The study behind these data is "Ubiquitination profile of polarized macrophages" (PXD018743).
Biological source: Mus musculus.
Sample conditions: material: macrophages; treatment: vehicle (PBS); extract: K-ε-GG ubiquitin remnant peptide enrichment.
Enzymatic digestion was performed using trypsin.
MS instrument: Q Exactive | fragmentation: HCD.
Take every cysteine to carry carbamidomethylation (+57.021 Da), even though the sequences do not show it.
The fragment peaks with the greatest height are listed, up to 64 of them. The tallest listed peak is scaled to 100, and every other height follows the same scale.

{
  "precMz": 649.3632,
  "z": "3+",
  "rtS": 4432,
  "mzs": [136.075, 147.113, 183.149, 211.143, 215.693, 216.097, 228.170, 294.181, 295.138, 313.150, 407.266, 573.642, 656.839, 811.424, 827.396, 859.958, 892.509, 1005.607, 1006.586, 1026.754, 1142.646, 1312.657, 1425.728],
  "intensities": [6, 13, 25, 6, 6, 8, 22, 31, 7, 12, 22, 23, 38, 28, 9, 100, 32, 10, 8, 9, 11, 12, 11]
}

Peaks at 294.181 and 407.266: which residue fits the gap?
Between the peaks lies a gap of 113.085, matching leucine or isoleucine (L/I), for which the residue mass is 113.084.

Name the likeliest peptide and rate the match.
KVPSQYTHLSGLLDIFK - secure

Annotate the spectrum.
y15^2+ at 859.958; y8 at 892.509; y2 at 294.181; y14^2+ at 811.424; y15^3+ at 573.642; y3 at 407.266; b2 at 228.170; y1 at 147.113; int. PSQ at 313.150; y10 at 1142.646; y9 at 1005.607; int. SQ at 216.097; int. PSQ-H2O at 295.138; b2-NH3 at 211.143; Y immonium at 136.075